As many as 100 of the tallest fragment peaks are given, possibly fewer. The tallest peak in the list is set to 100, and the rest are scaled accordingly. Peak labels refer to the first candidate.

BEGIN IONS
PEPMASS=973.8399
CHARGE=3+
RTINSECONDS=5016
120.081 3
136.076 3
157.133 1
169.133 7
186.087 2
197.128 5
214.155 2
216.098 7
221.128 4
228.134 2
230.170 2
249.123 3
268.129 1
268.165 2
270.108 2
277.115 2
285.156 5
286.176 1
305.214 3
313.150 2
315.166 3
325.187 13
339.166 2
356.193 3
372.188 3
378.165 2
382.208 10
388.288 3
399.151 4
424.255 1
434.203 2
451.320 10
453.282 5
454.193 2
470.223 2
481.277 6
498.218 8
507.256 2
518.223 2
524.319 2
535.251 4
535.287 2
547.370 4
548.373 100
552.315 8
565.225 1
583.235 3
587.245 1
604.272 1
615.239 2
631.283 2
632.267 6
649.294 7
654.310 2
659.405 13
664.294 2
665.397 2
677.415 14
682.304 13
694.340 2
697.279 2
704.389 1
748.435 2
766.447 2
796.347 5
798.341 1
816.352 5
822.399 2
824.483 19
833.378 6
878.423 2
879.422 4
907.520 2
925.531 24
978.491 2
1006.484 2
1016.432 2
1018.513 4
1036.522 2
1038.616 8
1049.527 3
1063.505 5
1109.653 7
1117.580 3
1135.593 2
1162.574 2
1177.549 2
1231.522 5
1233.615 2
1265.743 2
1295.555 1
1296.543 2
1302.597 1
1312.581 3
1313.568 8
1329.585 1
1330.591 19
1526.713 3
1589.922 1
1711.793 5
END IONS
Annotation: 451.32 = y(1), 548.37 = y(2), 677.42 = y(3), 824.48 = y(4), 925.53 = y(5), 1038.62 = y(6), 1109.65 = y(7), 1265.74 = y(9), 1589.92 = y(12), 216.10 = b(2), 315.17 = b(3), 372.19 = b(4), 535.25 = b(5), 649.29 = b(6), 833.38 = b(8), 1231.52 = b(12), 1330.59 = b(13), 1526.71 = b(15), 1711.79 = b(17), 659.41 = y(3)-H2O, 907.52 = y(5)-H2O, 518.22 = b(5)-NH3, 631.28 = b(6)-H2O, 632.27 = b(6)-NH3, 816.35 = b(8)-NH3, 1312.58 = b(13)-H2O, 1313.57 = b(13)-NH3, 507.26 = a(5), 1302.60 = a(13), 169.13 = internal-VP-CO, 186.09 = internal-QG, 197.13 = internal-VP, 221.13 = internal-TF-CO, 228.13 = internal-VQ, 249.12 = internal-TF, 268.17 = internal-AIT-H2O, 270.11 = internal-PGD, 285.16 = internal-VQG, 286.18 = internal-AIT, 325.19 = internal-PVQ, 339.17 = internal-PSPG, 356.19 = internal-QGVA, 378.17 = internal-TFE, 382.21 = internal-PVQG, 399.15 = internal-PGDE, 424.26 = internal-VPVQ, 434.20 = internal-NVGY, 454.19 = internal-PSPGD, 481.28 = internal-PVQGV, 498.22 = internal-PGDEV, 552.32 = internal-PVQGVA, 583.24 = internal-PSPGDE, 120.08 = imm F, 136.08 = imm Y, 305.21 = intact tag
Rank 1: TNVGYNPSPGDEVPVQGVAITFEPK(tmtpro) (99%)
Elemental formula: C125[13C]7H204N30[15N]2O42 | Calculated monoisotopic mass: 2918.4986 Da | Error: -0.3 ppm | Matched intensity: 78% | Bond coverage: 18 of 24 | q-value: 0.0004 | Precursor neutral mass: 2918.498 Da | Order not fixed by the main ion series: T1-N2, P7-S8, P9-E12, P14-V15

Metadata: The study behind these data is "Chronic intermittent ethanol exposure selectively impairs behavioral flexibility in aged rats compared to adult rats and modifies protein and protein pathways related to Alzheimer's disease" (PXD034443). Origin (species): Rattus norvegicus. Enzymatic digestion was performed using trypsin. Acquired on Q Exactive HF.